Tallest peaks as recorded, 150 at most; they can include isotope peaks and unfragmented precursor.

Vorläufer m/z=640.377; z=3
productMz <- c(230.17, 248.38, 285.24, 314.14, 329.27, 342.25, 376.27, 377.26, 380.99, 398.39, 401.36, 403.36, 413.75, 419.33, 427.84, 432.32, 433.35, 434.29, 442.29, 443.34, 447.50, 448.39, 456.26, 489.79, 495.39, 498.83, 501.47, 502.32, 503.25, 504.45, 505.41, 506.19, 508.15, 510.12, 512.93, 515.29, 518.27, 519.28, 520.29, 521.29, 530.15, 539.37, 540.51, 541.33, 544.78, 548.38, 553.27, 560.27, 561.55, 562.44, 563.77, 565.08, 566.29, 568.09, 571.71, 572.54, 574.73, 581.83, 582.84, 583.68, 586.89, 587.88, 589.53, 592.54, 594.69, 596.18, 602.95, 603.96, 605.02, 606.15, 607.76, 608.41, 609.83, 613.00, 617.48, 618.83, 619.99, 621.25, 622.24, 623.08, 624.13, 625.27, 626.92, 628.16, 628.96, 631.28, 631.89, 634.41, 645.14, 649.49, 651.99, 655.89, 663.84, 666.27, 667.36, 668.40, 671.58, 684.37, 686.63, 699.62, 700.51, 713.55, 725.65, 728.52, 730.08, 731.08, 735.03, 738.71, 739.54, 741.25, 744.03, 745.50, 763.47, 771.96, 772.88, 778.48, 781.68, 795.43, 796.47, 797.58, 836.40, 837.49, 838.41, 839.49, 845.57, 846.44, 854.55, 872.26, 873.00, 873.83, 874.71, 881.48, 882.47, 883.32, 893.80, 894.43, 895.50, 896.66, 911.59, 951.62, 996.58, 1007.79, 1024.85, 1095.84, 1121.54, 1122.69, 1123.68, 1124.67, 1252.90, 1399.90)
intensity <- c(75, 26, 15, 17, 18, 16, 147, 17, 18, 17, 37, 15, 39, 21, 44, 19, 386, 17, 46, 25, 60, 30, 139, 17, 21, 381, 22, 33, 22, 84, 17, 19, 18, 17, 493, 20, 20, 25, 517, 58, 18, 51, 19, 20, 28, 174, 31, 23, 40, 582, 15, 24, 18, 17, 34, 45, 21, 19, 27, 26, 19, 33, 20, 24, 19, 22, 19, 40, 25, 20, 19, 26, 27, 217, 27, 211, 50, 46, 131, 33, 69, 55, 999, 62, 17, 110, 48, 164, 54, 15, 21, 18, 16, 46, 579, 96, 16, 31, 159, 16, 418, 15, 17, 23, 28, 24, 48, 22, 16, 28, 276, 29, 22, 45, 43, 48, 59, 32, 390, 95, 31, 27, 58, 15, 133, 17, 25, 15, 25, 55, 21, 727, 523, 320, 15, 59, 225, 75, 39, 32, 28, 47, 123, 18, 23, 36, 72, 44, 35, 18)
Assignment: [TMT6plex]-GRPSGK[Acetyl]GIVEFSGK[TMT6plex] 0.99
Theoretical neutral mass: 1918.1042 Da; Bonds covered: 9 of 13; From protein: Non-POU domain-containing octamer-binding protein (NONO, Q15233); Taxon: Homo sapiens
Matched peaks: y1+ at 376.27, y2+ at 433.35, y3+ at 520.29, y4+ at 667.36, y5+ at 796.47, y6+ at 895.50, y9++ at 618.83, b5+ at 684.37, b6+ at 854.55, b7+ at 911.59, b7++ at 456.26, b8++ at 512.93, b9+ at 1123.68, b9++ at 562.44, b10++ at 626.92, b11++ at 700.51, b12++ at 744.03, y3-H2O+ at 502.32, parent-H2O+++ at 634.41, y1+ iso1 at 377.26, y2+ iso1 at 434.29, y3+ iso1 at 521.29, y4+ iso1 at 668.40, y5+ iso1 at 797.58, y6+ iso1 at 896.66, b9+ iso1 at 1124.67

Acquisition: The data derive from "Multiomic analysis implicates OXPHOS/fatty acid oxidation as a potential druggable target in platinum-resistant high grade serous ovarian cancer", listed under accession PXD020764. Sample origin: Homo sapiens. Conditions of this sample: material: cells; health: high grade serous ovarian cancer; extract: acetyl-lysine peptide enrichment (acetylome); multiplexed conditions: cell line pairs (platinum-sensitive and resistant), carboplatin 8 h, 24 h or vehicle, plus bridge channel. Peptides were produced with trypsin as the protease. The instrument was Orbitrap Fusion, and the fragmentation method was CID. Fragment tolerance: 0.5 m/z.